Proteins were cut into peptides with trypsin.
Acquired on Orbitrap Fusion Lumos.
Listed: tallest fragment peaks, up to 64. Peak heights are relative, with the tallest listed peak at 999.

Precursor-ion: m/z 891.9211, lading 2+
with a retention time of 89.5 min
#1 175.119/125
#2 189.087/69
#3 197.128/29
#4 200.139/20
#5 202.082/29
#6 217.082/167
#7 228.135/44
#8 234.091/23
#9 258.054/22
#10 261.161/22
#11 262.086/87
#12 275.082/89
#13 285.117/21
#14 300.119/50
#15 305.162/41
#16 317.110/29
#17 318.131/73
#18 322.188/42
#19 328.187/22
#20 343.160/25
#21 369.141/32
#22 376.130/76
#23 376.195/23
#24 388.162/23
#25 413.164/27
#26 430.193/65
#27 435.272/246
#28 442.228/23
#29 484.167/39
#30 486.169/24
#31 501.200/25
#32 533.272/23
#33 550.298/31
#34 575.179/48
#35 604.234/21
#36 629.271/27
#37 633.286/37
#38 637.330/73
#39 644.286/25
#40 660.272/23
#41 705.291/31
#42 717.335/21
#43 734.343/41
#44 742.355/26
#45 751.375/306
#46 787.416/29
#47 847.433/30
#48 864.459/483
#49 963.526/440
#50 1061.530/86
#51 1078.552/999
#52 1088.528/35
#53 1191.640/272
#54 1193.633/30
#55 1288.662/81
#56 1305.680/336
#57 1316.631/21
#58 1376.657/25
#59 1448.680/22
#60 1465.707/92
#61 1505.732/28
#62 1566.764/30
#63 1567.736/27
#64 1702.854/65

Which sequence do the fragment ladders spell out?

The neutral mass calculated from the precursor m/z 891.9211 and charge 2+ is 1781.828 Da.

y ions in order from the C-terminus, measured from water plus a proton (19.018):
y1 175.119: +156.101 = R
y2 322.188: +147.069 = F
y3 435.272: +113.084 = L/I
y4 550.298: +115.026 = D
y5 637.330: +87.032 = S
y6 751.375: +114.045 = N
y7 864.459: +113.084 = L/I
y8 963.526: +99.067 = V
y9 1078.552: +115.026 = D
y10 1191.640: +113.088 = L/I
y11 1305.680: +114.040 = N
y12 1465.707: +160.027 = C(+57.02)
y13 1566.764: +101.057 = T
How far from the last y ion to MH+? 216.07 = perhaps D + T, or E + S (order unknown)

b ions in order from the N-terminus, measured from a proton (1.007):
b2 217.082: +216.075 = perhaps D + T, or E + S (order unknown)
b3 318.131: +101.049 = T
b? 705.291: +387.160 = a gap (residues unknown)

These steps get as far as <gap 216.075>TC[Carbamidomethyl]NLDVLNSDLFR, leaving the gaps open. L = Leu or Ile.

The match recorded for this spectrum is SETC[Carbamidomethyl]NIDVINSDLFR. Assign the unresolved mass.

SE accounts for the 216.075 gap (calc. 216.075).
The peptide's calculated mass is 1781.825 Da.

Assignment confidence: 99%
Marked peaks: 175.119 y1; 189.087 a2; 200.139 internal NI-CO; 202.082 internal NS; 217.082 b2; 228.135 internal NI; 234.091 internal TC[Carbamidomethyl]-CO; 261.161 internal LF; 262.086 internal TC[Carbamidomethyl]; 275.082 internal C[Carbamidomethyl]N; 300.119 b3-H2O; 305.162 y2-NH3; 317.110 internal NSD; 318.131 b3; 322.188 y2; 328.187 internal IDV; 343.160 internal NID; 376.130 internal TC[Carbamidomethyl]N; 430.193 internal INSD; 435.272 y3; 442.228 internal NIDV; 533.272 y4-NH3; 550.298 y4; 575.179 b5-NH3; 637.330 y5; 705.291 b6; 734.343 y6-NH3; 751.375 y6; 847.433 y7-NH3; 864.459 y7; 963.526 y8; 1061.530 y9-NH3; 1078.552 y9; 1191.640 y10; 1288.662 y11-NH3; 1305.680 y11; 1448.680 y12-NH3; 1465.707 y12; 1566.764 y13